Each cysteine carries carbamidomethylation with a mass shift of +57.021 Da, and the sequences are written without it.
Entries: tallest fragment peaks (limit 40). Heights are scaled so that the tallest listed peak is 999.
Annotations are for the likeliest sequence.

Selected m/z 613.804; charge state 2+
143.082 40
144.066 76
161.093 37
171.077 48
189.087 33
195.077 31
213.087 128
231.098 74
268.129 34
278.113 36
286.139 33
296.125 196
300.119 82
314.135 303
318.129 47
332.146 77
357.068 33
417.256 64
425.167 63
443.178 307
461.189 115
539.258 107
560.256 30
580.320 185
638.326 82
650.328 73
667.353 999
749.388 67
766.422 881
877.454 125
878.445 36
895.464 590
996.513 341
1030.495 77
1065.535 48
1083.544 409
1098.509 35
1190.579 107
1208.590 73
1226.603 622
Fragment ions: 417.256 y3, 580.320 y4, 667.353 y5, 766.422 y6, 895.464 y7, 996.513 y8, 1083.544 y9, 144.066 b1, 231.098 b2, 332.146 b3, 461.189 b4, 560.256 b5, 650.328 y5-17, 749.388 y6-17, 877.454 y7-18, 878.445 y7-17, 1065.535 y9-18, 213.087 b2-18, 314.135 b3-18, 443.178 b4-18, 1226.603 prec, 161.093 int(ST-28), 171.077 int(ST-18), 189.087 int(ST), 278.113 int(YN), 300.119 int(STE-18), 318.129 int(STE)
Candidate: (+42.01)-TSTEVSYNRK, 99%
Modified residues: acetylation on the N-terminus; Molecular formula: C51H83N15O20; Calculated monoisotopic mass: 1225.5939 Da; Explained intensity: 86%; Measured neutral mass: 1225.593 Da

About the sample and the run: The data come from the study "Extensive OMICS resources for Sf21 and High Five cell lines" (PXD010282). The study's record names Spodoptera frugiperda and Trichoplusia ni. Proteogenomic resource study building genome assemblies and gene predictions for the insect cell lines Sf21 (Spodoptera frugiperda) and High Five (Trichoplusia ni). Deep proteomes of each cell line were acquired to validate predicted genes; there is no experimental treatment. Experimental condition: strain: High Five; material: cells; extract: tryptic peptides, high pH reversed-phase prefractionated; method: MaxQuant Andromeda peak list, HCD FTMS. The proteins underwent trypsin digestion. Fragments with a clear isotope pattern were recalculated as singly charged ions.